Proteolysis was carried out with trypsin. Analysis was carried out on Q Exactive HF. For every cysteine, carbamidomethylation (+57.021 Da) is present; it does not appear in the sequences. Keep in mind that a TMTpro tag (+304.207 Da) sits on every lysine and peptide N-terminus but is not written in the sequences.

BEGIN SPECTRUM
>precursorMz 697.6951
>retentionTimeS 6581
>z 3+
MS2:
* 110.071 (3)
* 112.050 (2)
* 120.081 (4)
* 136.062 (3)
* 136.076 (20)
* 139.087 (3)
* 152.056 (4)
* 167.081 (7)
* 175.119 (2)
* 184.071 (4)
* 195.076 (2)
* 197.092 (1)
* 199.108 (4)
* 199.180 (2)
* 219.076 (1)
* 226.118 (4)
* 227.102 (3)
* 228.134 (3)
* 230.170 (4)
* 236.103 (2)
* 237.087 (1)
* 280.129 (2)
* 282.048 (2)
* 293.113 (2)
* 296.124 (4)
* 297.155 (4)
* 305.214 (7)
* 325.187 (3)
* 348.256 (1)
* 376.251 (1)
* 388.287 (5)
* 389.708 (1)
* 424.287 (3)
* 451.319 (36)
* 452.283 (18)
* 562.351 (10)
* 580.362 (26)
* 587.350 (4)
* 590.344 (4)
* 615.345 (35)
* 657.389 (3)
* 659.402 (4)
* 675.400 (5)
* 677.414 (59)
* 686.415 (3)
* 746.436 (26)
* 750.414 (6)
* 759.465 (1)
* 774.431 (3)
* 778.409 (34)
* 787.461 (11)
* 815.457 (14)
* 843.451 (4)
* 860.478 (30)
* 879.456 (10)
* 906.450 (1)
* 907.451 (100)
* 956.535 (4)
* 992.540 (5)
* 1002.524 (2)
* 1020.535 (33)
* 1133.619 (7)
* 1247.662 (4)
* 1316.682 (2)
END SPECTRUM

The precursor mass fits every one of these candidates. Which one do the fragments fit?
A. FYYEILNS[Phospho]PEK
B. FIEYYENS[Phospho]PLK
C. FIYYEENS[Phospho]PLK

A: FYYEILNS[Phospho]PEK. b and y ions matched to peaks: 10 for A, 3 for B and 3 for C.

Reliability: firm
Explained peaks:
ion	m/z
y1	451.32
y2	580.36
y3	677.41
b1	452.28
b2	615.35
b3	778.41
b4	907.45
b5	1020.54
b6	1133.62
b7	1247.66
y2-18	562.35
y3-18	659.40
y4-98	746.44
y5-98	860.48
b5-18	1002.52
b8-98	1316.68
a1	424.29
a2	587.35
a3	750.41
a4	879.46
a5	992.54
int(PE-28)	199.11
int(PE)	227.10
int(LN)	228.13
int(NS[Phospho])	282.05
int(YE)	293.11
imm(F)	120.08
imm(Y)	136.08
cleaved tag	305.21